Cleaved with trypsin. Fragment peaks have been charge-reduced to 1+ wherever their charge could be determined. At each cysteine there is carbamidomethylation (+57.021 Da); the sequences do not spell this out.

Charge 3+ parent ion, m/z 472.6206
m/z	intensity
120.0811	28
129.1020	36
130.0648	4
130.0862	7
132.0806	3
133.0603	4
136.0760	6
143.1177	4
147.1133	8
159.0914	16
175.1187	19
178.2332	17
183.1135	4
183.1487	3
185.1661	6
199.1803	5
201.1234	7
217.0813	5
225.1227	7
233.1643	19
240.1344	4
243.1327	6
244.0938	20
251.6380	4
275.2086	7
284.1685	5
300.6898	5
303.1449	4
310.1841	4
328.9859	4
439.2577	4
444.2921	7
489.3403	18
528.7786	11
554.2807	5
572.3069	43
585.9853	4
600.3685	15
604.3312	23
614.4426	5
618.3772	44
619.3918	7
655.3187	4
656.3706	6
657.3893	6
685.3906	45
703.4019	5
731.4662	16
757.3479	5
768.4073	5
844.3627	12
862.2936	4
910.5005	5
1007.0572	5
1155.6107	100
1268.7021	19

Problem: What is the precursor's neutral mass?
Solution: First m/z − 1.00728, then × 3: 1414.840 Da.

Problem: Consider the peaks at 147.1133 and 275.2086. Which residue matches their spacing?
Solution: The spacing comes out at 128.0953. That corresponds to lysine (K), residue mass 128.0950.

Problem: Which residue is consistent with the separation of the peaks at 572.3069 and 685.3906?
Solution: gap=113.0837; residue=leucine or isoleucine (L/I); residue mass=113.0841

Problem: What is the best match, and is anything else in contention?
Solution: {"KQVTDIIETLKK": "99%"}

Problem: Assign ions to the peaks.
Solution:
* 120.08 = b2-H2O++
* 129.10 = y1-H2O
* 130.09 = y1-NH3
* 147.11 = y1
* 240.13 = b2-NH3
* 275.21 = y2
* 300.69 = y5-H2O++
* 489.34 = y4
* 572.31 = b5
* 600.37 = y5-H2O
* 685.39 = b6
* 731.47 = y6

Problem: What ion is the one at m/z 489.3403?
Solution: Identity of m/z 489.3403: y4 - the last 4 residues (TLKK), charge 1+.

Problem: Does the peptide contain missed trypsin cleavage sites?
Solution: Yes: after K1 and K11 (2 in all).

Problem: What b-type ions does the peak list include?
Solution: b5 and b6.

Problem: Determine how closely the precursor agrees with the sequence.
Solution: Compared with the calculated m/z (472.6205), the error amounts to +0.3 ppm.